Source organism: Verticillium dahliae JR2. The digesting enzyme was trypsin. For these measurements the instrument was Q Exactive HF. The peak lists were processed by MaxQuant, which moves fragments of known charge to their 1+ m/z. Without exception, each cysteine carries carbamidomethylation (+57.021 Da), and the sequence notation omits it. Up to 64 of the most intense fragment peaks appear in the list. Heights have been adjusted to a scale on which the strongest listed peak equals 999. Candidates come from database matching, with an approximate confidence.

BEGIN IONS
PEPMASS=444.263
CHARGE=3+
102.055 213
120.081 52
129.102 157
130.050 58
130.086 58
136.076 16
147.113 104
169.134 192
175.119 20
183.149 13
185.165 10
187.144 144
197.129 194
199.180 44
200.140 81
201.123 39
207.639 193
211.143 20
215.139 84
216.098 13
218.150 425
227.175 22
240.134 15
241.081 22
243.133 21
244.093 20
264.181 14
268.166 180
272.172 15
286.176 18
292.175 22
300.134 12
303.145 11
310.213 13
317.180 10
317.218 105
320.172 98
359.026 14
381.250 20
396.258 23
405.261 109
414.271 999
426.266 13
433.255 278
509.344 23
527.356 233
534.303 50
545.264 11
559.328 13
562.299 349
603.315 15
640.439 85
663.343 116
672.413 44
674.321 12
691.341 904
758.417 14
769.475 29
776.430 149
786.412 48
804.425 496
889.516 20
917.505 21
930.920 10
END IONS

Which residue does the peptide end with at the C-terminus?
Residue: lysine (K).

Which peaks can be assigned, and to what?
y1 +K at 147.11, y2 +A at 218.15, y3 +V at 317.22, y4 +P at 414.27, y4 2+ at 207.64, y5 +L at 527.36, y5 2+ at 264.18, y6 +L at 640.44, y7 +E at 769.48, b2 +RY at 320.17, b3 +L at 433.26, b4 +E at 562.30, b5 +E at 691.34, b6 +L at 804.43, b7 +L at 917.51, y1-H2O at 129.10, y1-NH3 at 130.09, y2-H2O at 200.14, y2-NH3 at 201.12, y4-H2O at 396.26, b2-NH3 at 303.15, b5-NH3 at 674.32, b6-H2O at 786.41, a2 at 292.18, a3 at 405.26, a4 at 534.30, a5 at 663.34, a6 at 776.43, a7 at 889.52, PV-CO internal at 169.13, LP-CO internal at 183.15, PV internal at 197.13, LL-CO internal at 199.18, LP internal at 211.14, LE-CO internal at 215.14, LL internal at 227.18, LE internal at 243.13, PVA internal at 268.17, LPV internal at 310.21, LPVA internal at 381.25, imm E at 102.06, imm Y at 136.08

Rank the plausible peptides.
RYLEELLPVAK
Certainty: firm, 99%